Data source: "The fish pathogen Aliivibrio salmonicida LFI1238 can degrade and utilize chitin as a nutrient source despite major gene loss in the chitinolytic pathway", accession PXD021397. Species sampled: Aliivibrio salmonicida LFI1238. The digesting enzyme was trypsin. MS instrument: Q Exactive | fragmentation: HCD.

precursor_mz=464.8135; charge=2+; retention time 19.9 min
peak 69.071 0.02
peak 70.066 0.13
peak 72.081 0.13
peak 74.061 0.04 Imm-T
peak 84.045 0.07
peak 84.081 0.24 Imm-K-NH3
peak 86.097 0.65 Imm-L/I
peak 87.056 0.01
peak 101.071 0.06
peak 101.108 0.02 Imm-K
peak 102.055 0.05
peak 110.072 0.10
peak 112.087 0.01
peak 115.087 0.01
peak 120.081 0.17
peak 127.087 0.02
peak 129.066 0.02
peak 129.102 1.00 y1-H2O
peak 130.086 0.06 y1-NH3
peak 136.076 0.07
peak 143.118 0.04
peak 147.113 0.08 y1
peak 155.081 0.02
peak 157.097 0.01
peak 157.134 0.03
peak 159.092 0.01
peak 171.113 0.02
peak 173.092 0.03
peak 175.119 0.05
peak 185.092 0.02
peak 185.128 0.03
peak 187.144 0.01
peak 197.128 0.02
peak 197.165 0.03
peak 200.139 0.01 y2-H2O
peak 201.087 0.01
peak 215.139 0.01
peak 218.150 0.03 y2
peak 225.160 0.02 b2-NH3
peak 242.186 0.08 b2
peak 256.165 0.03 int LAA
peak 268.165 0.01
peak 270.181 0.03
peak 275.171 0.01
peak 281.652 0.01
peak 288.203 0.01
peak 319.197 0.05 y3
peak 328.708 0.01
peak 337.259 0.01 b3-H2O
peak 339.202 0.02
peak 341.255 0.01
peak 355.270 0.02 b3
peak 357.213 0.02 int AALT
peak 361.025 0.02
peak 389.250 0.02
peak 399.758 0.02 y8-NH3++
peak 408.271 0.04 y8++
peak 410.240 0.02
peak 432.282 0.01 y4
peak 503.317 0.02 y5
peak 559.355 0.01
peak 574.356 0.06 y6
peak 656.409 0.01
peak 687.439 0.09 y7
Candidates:
* LKLAALTAK	0.99
PTMs: none
Calculated mass: 927.6117 Da
Precursor mass error: +0.8 ppm
Backbone bonds with an ion: 8 of 8
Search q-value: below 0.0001
Protein match: Arginine--tRNA ligase (argS, B6EI57)
Taxon: Aliivibrio salmonicida